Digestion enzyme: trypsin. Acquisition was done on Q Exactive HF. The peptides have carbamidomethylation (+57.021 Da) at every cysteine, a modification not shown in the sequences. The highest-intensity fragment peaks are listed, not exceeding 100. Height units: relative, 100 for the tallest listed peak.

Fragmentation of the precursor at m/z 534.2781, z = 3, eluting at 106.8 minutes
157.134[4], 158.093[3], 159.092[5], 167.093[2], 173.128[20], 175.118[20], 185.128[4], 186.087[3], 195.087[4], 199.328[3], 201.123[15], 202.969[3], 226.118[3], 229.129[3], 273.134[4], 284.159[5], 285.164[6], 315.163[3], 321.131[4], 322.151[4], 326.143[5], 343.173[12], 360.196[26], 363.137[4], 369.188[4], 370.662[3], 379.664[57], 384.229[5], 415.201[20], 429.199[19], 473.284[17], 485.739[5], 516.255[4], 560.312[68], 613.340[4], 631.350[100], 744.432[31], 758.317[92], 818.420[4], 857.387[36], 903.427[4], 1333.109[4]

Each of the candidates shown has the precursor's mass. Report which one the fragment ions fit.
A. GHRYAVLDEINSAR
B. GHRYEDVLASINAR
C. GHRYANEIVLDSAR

B

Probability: 99%
Peak assignments: int(LA-CO) = 157.134 | y1-NH3 = 158.093 | a2 = 167.093 | int(SI-CO) = 173.128 | y1 = 175.118 | int(LA) = 185.128 | int(NA) = 186.087 | b2 = 195.087 | int(SI) = 201.123 | y2-NH3 = 229.129 | int(SIN) = 315.163 | b5 2+ = 322.151 | y3-NH3 = 343.173 | y3 = 360.196 | b6-H2O 2+ = 370.662 | b6 2+ = 379.664 | b7 2+ = 429.199 | y4 = 473.284 | b8 2+ = 485.739 | y5 = 560.312 | y6-H2O = 613.340 | y6 = 631.350 | y7 = 744.432 | b6 = 758.317 | b7 = 857.387